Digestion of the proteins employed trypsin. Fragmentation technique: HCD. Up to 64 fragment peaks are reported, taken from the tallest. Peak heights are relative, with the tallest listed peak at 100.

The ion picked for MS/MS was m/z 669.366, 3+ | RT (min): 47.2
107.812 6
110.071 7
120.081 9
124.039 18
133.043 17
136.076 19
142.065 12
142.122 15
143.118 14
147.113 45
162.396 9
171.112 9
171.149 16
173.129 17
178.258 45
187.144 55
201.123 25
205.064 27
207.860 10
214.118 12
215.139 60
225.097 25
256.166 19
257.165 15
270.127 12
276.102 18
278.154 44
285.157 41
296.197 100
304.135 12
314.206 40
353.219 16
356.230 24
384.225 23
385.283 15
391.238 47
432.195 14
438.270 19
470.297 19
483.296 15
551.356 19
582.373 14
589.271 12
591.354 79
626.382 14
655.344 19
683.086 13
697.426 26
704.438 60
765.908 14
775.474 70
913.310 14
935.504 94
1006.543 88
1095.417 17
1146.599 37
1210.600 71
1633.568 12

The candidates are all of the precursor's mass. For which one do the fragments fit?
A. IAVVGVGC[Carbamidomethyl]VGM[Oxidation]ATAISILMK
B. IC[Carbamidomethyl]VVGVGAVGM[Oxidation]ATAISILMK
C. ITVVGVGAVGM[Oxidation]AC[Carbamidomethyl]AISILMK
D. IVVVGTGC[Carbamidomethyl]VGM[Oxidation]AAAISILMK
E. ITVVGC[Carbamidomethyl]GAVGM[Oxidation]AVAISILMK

ITVVGVGAVGM[Oxidation]AC[Carbamidomethyl]AISILMK, candidate C. Counting the matched b and y ions gives 6 for A, 6 for B, 14 for C, 7 for D and 9 for E.

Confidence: high, 99%
Identified fragments:
- 147.113: y(1)
- 278.154: y(2)
- 391.238: y(3)
- 591.354: y(5)
- 704.438: y(6)
- 775.474: y(7)
- 935.504: y(8)
- 1006.543: y(9)
- 1210.600: y(11)
- 215.139: b(2)
- 314.206: b(3)
- 470.297: b(5)
- 626.382: b(7)
- 697.426: b(8)
- 1146.599: y(11)-CH4SO
- 296.197: b(3)-H2O
- 551.356: b(6)-H2O
- 187.144: a(2)
- 143.118: internal-AV-CO
- 171.112: internal-AV
- 173.129: internal-TV-CO
- 201.123: internal-TV
- 205.064: internal-GM[Oxidation]
- 214.118: internal-GVG
- 256.166: internal-VVG
- 276.102: internal-GM[Oxidation]A
- 285.157: internal-GVGA
- 133.043: immonium C(cam)